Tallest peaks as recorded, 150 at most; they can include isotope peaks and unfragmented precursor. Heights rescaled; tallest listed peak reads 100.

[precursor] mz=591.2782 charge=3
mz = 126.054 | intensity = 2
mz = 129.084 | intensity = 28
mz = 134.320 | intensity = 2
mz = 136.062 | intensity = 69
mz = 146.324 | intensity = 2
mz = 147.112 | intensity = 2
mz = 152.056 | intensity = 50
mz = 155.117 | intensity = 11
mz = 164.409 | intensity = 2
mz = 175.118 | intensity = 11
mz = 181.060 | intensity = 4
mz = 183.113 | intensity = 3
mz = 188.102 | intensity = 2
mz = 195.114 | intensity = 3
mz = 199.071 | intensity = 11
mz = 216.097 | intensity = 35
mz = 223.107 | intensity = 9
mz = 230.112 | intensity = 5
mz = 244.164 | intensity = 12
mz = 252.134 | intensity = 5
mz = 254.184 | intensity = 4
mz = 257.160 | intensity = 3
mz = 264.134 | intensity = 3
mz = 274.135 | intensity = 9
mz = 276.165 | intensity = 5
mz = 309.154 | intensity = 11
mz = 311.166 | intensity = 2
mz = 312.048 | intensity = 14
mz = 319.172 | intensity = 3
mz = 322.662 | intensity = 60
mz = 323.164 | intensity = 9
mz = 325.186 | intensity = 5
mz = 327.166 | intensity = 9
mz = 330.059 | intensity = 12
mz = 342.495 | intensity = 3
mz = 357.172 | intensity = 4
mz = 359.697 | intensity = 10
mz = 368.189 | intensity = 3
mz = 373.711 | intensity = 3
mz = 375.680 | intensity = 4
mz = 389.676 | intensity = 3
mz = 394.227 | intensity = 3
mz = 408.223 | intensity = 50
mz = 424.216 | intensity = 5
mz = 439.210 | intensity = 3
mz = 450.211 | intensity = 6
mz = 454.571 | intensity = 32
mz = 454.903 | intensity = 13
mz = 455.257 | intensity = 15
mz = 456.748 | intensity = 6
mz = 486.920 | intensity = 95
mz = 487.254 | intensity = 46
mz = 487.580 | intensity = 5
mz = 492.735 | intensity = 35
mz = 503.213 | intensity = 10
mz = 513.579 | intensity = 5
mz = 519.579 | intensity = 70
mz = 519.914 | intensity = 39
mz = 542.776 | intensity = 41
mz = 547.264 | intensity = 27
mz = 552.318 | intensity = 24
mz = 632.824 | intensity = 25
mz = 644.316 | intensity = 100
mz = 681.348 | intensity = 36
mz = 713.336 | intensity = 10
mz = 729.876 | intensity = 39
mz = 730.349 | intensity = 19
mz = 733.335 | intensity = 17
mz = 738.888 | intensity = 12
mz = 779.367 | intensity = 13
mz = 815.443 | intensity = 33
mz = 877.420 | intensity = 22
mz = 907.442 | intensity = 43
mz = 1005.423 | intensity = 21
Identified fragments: 175.118 is y(1) +R, 319.172 is y(3) +SG, 450.211 is y(4) +M, 547.264 is y(5) +P, 274.135 is y(5)²⁺, 644.316 is y(6) +P, 322.662 is y(6)²⁺, 1005.423 is y(9) +PPS[Phospho], 503.213 is y(9)²⁺, 519.579 is y(14)³⁺, 216.097 is b(2) +TN, 713.336 is y(7)-H3PO4, 357.172 is y(7)-H3PO4²⁺, 907.442 is y(9)-H3PO4, 632.824 is y(12)-H3PO4²⁺, 681.348 is y(13)-H3PO4²⁺, 729.876 is y(14)-H3PO4²⁺, 199.071 is b(2)-NH3, 424.216 is b(8)-NH3²⁺, 188.102 is a(2), 309.154 is NPP internal, 327.166 is PTQ internal, 455.257 is PTQK internal, 323.164 is y(6)²⁺+i, 519.914 is y(14)³⁺+i
Best hit: TNPPTQKPPS[Phospho]PPMSGR (confident)
Modifications: phosphorylation on S10 | Elemental formula: C72H119N22O26PS | Share of listed intensity explained: 45% | Bonds covered: 7 of 15 | Source protein: Abl interactor 1 (ABI1, Q8IZP0) | Residues: 174-189 | Species: Homo sapiens | Measured neutral mass: 1770.813 Da | Order not fixed by the main ion series: T1-N2, P3-K7, P8-S10, S14-G15

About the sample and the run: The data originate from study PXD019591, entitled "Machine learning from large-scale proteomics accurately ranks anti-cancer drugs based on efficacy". Sample from Homo sapiens. Sample conditions: material: cancer cell line. Proteins were cut into peptides with trypsin. Tandem mass spectra were obtained on Q Exactive Plus.